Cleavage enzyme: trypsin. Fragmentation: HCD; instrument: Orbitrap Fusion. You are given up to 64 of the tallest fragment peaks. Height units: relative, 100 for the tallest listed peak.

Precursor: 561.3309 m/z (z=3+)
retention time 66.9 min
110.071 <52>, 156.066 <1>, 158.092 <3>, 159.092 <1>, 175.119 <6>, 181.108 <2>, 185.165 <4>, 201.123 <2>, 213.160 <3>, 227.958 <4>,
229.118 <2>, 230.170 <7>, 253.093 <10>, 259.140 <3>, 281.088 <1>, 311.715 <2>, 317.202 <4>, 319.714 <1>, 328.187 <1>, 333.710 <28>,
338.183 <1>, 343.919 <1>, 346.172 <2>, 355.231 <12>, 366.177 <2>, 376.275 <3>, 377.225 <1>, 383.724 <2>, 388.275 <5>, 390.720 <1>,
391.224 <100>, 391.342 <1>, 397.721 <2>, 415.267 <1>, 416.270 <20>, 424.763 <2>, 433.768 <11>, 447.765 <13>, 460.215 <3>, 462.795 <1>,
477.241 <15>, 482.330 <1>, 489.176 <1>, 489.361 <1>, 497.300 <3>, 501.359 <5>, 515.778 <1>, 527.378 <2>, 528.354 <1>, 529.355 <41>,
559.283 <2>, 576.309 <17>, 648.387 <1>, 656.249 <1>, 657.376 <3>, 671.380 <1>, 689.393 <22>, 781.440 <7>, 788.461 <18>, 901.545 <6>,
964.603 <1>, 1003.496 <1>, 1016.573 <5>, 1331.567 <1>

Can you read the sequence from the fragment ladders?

Precursor record: m/z 561.3309 | charge 3+ | neutral mass 1680.971 Da.

Stepping through the y ions from the C-terminus, beginning from water plus a proton (19.018):
y1 175.119: +156.101 = R
y 477.241: +302.122 = a gap that this step does not resolve
y 576.309: +99.068 = V
y 689.393: +113.084 = L/I
y 788.461: +99.068 = V
y 901.545: +113.084 = L/I
y 1016.573: +115.028 = D
Final y -> MH+: 665.41 = a gap that this step does not resolve

b series, read from the N-terminus, starting from a proton (1.007):
b1 317.202: +316.195 = S with the terminal +229.16
b2 416.270: +99.068 = V
b3 529.355: +113.085 = L/I
b5 781.440: +252.085 = a gap, perhaps D + H

Between the cleavages of b 529.355 and y 1016.573, by the precursor mass: 137.06 = H

Result: (+229.16)-SVLHDLVLV<302.122>R, incomplete where a mass is shown. I and L are not distinguished.

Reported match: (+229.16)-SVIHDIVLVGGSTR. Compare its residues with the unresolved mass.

The gap of 302.122 is GGST, calculated 302.123.
Calculated mass 1680.973 Da; observed 1680.971 Da.

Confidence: near certain, 99%
Peak identities: 110.071 immonium H, 158.092 y(1)-NH3, 175.119 y(1), 185.165 int(VI-CO), 201.123 int(DI-CO), 213.160 int(VI), 229.118 int(DI), 230.170 tag ion, 253.093 int(HD), 259.140 y(2)-NH3, 317.202 b(1), 328.187 int(DIV), 333.710 b(4)++, 346.172 y(3)-NH3, 366.177 int(IHD), 388.275 a(2), 391.224 b(5)++, 416.270 b(2), 447.765 b(6)++, 460.215 y(5)-NH3, 477.241 y(5), 497.300 b(7)++, 501.359 a(3), 529.355 b(3), 559.283 y(6)-NH3, 576.309 y(6), 671.380 y(7)-H2O, 689.393 y(7), 781.440 b(5), 788.461 y(8), 901.545 y(9), 1016.573 y(10)